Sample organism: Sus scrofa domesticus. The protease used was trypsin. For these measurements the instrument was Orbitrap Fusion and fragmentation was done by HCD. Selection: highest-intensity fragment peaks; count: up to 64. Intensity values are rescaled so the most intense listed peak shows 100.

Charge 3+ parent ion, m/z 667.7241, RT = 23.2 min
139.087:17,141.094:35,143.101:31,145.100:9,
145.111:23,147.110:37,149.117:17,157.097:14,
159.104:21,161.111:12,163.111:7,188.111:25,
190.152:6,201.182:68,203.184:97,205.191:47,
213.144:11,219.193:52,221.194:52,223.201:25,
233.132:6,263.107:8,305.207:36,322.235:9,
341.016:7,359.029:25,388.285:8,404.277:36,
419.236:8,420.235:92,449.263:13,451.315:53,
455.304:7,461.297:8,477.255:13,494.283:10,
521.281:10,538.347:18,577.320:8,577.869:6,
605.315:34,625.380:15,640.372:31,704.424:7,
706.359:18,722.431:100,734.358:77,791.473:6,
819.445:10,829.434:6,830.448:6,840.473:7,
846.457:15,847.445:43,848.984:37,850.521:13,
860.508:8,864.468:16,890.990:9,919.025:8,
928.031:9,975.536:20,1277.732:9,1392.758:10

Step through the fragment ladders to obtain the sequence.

Precursor m/z 667.7241 at 3+ works out to 2000.150 Da neutral mass.

Start at 19.018 (water plus a proton) and follow the y series from the C-terminus:
y1 451.315: +432.297 = K(+304.21)
y2 538.347: +87.032 = S
y3 625.380: +87.033 = S
y4 722.431: +97.051 = P
How far from the last y ion to MH+? 1278.73 = a gap of unknown composition

Stepping through the b ions from the N-terminus, beginning from a proton (1.007):
b1 420.235: +419.228 = a mass that would fit D, after taking off the terminal +304.21
b2 477.255: +57.020 = G
b3 605.315: +128.060 = Q
b4 734.358: +129.043 = E
b5 847.445: +113.087 = L/I

The complement of y 722.431 lies 432.29 from b 847.445: K(+304.21)

These singly charged ions give only part of the sequence: {419.228}GQELK(itraq8)PSSK(itraq8). Each L may be isoleucine.

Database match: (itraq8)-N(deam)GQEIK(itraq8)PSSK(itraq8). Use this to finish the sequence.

419.228: (itraq8)-N(deam), 419.232 by calculation
Whole peptide: calculated 2000.167 Da, measured 2000.150.

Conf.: near certain, 99%
Assigned peaks: y(1) (451.315), y(2) (538.347), y(3) (625.380), y(4) (722.431), y(5)++ (577.869), y(9)++ (791.473), b(1) (420.235), b(2) (477.255), b(3) (605.315), b(4) (734.358), b(5) (847.445), b(6)++ (640.372), y(4)-H2O (704.424), b(5)-H2O (829.434), a(2) (449.263), a(3) (577.320), a(4) (706.359), a(5) (819.445)